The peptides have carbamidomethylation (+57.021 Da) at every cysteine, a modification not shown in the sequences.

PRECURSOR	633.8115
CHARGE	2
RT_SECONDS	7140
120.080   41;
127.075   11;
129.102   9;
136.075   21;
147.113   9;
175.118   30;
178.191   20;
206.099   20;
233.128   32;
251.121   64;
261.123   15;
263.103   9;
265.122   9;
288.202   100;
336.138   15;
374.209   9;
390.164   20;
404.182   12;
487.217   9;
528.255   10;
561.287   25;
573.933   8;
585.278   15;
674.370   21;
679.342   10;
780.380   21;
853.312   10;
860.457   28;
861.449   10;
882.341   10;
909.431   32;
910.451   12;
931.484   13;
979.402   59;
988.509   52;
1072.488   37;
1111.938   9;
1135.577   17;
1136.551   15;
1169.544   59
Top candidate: MFGAWLGELDK (firm, 99%)
Modified residues: none
Molecular formula: C59H87N13O16S
Precursor mass error: -2.4 ppm
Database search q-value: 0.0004
Protein: Ras-associated and pleckstrin homology domains-containing protein 1 (RAPH1, Q70E73)
Observed mass: 1265.608 Da
Residues the ladder does not order: G7-D10
Peak labels: {"147.11": "y1", "561.29": "y5", "674.37": "y6", "860.46": "y7", "931.48": "y8", "988.51": "y9", "1135.58": "y10", "336.14": "b3", "129.10": "y1-H2O", "251.12": "a2", "120.08": "Imm-F"}

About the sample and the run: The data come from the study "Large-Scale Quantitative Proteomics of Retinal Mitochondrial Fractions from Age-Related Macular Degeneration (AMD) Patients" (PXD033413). This one is from Homo sapiens. The sample: material: retinal pigment epithelium, organelle-enriched fraction; clinical group: no AMD (Minnesota Grading System stage 1). For digestion, trypsin was used. Acquisition instrument: Orbitrap Fusion Lumos.